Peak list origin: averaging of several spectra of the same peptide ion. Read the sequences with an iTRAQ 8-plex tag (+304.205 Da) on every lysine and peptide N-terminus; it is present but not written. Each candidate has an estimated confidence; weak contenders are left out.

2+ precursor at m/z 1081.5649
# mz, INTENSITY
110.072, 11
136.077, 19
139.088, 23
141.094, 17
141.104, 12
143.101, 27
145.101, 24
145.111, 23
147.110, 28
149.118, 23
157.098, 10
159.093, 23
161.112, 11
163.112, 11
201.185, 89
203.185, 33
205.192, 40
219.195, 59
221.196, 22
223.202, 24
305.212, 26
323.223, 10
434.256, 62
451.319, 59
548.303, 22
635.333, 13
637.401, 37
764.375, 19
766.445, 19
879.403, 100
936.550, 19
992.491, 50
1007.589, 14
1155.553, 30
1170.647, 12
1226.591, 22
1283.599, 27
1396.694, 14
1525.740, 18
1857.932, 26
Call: ENSEDIYAGIEWK 0.99
PTMs: only the fixed ones
Calculated monoisotopic mass: 2161.1153 Da
Source protein: Isocitrate dehydrogenase [NADP] (icd, P08200)
Species: Escherichia coli
Order not fixed by the main ion series: none
Fragment assignments:
ion	m/z
immonium Y	136.077
immonium W	159.093
tag ion	305.212
b1+	434.256
y1+	451.319
b2+	548.303
b3+	635.333
y2+	637.401
b4+	764.375
y3+	766.445
b5+	879.403
y5+	936.550
b6+	992.491
y6+	1007.589
b7+	1155.553
y7+	1170.647
b8+	1226.591
b9+	1283.599
b10+	1396.694
b11+	1525.740

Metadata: Sample origin: Escherichia coli. Peptides were fragmented with HCD.